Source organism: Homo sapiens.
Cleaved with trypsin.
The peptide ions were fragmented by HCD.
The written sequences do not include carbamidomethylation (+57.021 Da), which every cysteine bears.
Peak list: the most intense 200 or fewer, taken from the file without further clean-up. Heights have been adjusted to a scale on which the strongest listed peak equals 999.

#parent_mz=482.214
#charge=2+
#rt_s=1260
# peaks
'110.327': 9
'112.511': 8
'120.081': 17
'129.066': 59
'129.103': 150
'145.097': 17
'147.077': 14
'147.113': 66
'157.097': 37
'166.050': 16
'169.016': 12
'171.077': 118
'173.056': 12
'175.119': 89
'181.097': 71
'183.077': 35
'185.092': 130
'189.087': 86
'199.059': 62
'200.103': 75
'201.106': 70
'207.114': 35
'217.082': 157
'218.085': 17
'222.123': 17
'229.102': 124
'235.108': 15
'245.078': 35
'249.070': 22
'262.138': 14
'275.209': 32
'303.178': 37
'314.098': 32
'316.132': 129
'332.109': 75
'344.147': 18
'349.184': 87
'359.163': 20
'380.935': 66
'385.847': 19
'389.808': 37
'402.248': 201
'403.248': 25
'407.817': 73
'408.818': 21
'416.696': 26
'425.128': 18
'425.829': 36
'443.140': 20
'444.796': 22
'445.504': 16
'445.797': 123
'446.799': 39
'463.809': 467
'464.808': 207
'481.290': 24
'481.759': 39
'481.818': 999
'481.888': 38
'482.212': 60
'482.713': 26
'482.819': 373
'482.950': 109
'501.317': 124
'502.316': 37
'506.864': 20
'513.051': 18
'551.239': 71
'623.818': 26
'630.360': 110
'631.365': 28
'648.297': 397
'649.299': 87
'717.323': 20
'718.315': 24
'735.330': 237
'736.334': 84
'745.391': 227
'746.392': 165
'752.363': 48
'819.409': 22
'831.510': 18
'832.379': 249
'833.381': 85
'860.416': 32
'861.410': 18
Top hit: MPSPSDSSR [0.99]
Explained intensity: 25%
Backbone bonds with an ion: 6 of 8
Protein: Protein ENTREP3 (ENTREP3, P81408)
Order not shown by the fragments: S5-D6
Assignments: {"175.119": "y1", "229.102": "b2", "316.132": "b3", "349.184": "y3", "359.163": "y7-H2O 2+", "416.696": "y8 2+", "482.212": "precursor 2+", "482.713": "precursor 2+ isotope", "551.239": "y5", "648.297": "y6", "649.299": "y6 isotope", "717.323": "y7-H2O", "735.330": "y7", "736.334": "y7 isotope", "832.379": "y8", "833.381": "y8 isotope"}